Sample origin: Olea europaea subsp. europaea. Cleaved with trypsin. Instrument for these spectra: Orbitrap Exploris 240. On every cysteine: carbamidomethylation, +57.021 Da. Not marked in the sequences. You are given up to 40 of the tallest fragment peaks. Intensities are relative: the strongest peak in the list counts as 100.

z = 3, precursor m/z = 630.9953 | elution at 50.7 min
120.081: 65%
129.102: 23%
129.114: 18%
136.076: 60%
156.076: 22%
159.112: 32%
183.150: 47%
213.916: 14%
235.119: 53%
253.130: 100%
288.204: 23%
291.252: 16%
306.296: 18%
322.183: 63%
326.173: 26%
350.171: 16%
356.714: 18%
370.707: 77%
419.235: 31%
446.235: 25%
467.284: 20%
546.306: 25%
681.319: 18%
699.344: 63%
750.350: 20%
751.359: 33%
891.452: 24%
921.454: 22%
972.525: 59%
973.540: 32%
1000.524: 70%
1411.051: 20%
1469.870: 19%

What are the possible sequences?
* FELRPPPYPLDALEPH [99%]

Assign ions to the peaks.
120.081 = immonium F | 129.114 = immonium R | 136.076 = immonium Y | 156.076 = y1 | 235.119 = y2-H2O | 253.130 = y2 | 322.183 = b5^2 | 326.173 = int PLD | 370.707 = b6^2 | 419.235 = b7^2 | 446.235 = y8^2 | 546.306 = b4 | 681.319 = y6 | 891.452 = y8 | 972.525 = a8 | 1000.524 = b8

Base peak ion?
The ion y2 accounts for m/z 253.130: the last 2 residues (PH), charge 1+.

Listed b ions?
b4, b5, b6, b7 and b8.

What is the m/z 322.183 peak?
m/z 322.183, ion b5^2, the first 5 residues (FELRP), charge 2+.